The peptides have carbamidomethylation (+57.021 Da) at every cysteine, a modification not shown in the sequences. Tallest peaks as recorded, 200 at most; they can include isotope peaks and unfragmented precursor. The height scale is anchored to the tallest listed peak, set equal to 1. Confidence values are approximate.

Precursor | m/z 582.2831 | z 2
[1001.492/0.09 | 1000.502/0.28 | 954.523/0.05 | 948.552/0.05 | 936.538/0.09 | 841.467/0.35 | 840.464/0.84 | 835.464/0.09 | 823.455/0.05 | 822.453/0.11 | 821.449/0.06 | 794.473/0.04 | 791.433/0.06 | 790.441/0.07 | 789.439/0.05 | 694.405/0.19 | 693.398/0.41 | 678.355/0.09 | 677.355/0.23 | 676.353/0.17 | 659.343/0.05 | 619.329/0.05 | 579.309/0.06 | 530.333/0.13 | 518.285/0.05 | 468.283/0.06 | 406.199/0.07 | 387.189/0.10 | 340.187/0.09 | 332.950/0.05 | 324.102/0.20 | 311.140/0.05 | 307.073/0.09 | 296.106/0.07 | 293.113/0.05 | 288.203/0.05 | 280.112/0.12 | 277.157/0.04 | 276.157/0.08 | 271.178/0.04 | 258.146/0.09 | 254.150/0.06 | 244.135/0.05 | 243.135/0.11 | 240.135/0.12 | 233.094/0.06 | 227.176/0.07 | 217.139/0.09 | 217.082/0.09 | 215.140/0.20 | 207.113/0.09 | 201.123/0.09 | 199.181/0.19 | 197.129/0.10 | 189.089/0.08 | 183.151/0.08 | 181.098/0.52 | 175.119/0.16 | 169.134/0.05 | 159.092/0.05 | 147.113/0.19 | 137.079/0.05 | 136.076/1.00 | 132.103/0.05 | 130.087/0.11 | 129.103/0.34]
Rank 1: YCFYELLR - near certain, 99%
Formula: C55H78N12O14S | Mass error: +3.0 ppm | Cleavages seen: 6 of 7 | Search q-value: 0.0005 | Measured neutral mass: 1162.552 Da
Peaks accounted for: 175.119: y1, 288.203: y2, 530.333: y4, 693.398: y5, 840.464: y6, 1000.502: y7, 324.102: b2, 271.178: y2-NH3, 822.453: y6-H2O, 296.106: a2, 199.181: int LL-CO, 227.176: int LL, 293.113: int YE, 311.140: int FY, 406.199: int YEL, 136.076: Y immonium, 137.079: Y immonium M+1, 694.405: y5 M+1, 823.455: y6-H2O M+1, 841.467: y6 M+1
Probably co-isolated: EIEKPLELLGTIEEK, 3+, precursor 580.99. Ions: 147.113: y1, 243.135: b2, 276.157: y2, 518.285: y4, 619.329: y5, 676.353: y6, 789.439: y7

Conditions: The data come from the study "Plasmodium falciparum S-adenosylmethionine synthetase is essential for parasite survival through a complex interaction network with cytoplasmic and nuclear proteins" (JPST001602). Sample details: organism: Plasmodium falciparum; strain: NF54; extract: streptavidin pull-down of biotinylated proteins; method: nanoLC-MS/MS Orbitrap Exploris 480 DDA positive mode. Digest: trypsin. The spectra were recorded with HCD fragmentation.